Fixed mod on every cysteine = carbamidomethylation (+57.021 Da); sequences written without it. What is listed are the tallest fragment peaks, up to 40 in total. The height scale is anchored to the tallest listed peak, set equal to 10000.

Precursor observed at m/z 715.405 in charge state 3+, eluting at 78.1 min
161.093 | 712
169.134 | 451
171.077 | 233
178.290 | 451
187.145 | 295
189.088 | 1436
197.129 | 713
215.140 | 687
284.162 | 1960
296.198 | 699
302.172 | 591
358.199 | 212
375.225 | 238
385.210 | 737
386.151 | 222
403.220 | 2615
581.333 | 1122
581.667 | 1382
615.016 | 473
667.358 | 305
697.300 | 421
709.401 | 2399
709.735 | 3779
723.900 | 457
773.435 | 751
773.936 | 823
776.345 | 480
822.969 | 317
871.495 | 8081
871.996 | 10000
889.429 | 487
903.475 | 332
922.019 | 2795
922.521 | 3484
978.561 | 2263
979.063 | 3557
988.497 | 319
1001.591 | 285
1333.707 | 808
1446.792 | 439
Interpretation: STLTPVVISNMDE(me)IKELIK 0.35 or STLTPVVISNMDEIKE(me)LIK 0.35 or STLTPVVISNMD(me)EIKELIK 0.15
Protein match: PTS system glucose-specific EIIA component (crr, P69783)
Residues: 134-152
Organism: Escherichia coli
Matched peaks under the best match: 161.093 [a2]; 169.134 [internal-PV-CO]; 171.077 [b2-H2O]; 187.145 [y3 2+]; 189.088 [b2]; 197.129 [internal-PV]; 215.140 [internal-TL]; 284.162 [b3-H2O]; 296.198 [internal-PVV]; 302.172 [b3]; 375.225 [a4]; 385.210 [b4-H2O]; 403.220 [b4]; 581.333 [b6-H2O]; 615.016 [y16 3+]; 667.358 [y11 2+]; 709.401 [parent-H2O 3+]; 709.735 [parent-NH3 3+]; 723.900 [y12 2+]; 773.435 [y13 2+]; 773.936 [y13 2+ isotope]; 822.969 [y14 2+]; 871.495 [y15 2+]; 871.996 [y15 2+ isotope]; 922.019 [y16 2+]; 922.521 [y16 2+ isotope]; 978.561 [y17 2+]; 979.063 [y17 2+ isotope]; 1001.591 [y8]; 1333.707 [y11]; 1446.792 [y12]

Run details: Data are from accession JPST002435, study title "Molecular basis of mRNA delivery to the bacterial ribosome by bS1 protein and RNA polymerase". Source organism: Escherichia coli. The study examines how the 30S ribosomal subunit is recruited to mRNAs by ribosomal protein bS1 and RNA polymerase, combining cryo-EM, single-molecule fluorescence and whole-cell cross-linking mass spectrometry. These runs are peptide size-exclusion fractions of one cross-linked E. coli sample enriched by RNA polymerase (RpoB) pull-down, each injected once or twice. Whole-cell cross-linking of E. coli, RpoB pull-down, digestion, peptide size-exclusion chromatography fractionation; LC-MS/MS on Orbitrap Fusion Lumos. Experimental condition: fraction: peptide SEC fraction 7. Enzyme: trypsin. Data were collected with HCD fragmentation on Orbitrap Fusion Lumos.